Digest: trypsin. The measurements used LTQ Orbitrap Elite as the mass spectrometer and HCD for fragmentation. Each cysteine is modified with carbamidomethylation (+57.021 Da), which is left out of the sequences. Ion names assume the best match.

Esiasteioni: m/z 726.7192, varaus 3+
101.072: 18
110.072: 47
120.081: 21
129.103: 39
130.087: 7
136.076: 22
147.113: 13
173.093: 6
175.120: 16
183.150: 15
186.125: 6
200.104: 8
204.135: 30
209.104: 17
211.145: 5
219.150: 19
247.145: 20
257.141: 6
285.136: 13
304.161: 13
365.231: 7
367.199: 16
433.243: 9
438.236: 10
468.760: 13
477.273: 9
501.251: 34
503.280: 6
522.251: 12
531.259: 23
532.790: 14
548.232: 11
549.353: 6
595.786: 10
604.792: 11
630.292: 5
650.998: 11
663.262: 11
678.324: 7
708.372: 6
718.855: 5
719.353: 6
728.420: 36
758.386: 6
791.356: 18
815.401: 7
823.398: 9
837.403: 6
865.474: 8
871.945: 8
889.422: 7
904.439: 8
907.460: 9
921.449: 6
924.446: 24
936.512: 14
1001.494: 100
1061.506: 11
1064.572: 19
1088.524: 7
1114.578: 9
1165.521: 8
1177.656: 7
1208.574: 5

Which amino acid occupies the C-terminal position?
Residue: arginine (R).

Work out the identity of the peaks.
1001.494	y(8)
110.072	immonium H
501.251	y(8)^2
1064.572	b(11)
101.072	immonium Q
791.356	y(6)
209.104	HA internal
175.120	y(1)
532.790	b(11)^2
936.512	b(10)
468.760	b(10)^2
304.161	y(2)
650.998	y(18)^3
663.262	y(5)
548.232	y(4)
433.243	b(9)^2
1114.578	y(9)
907.460	y(17)^2
865.474	b(9)
200.104	AQ internal
904.439	y(7)
871.945	y(16)^2
365.231	b(3)
815.401	y(15)^2
1177.656	b(12)
549.353	b(5)
758.386	y(13)^2
211.145	b(2)-17

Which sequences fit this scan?
KVHALGGMAAQIPIKDDEER
Confidence: 0.99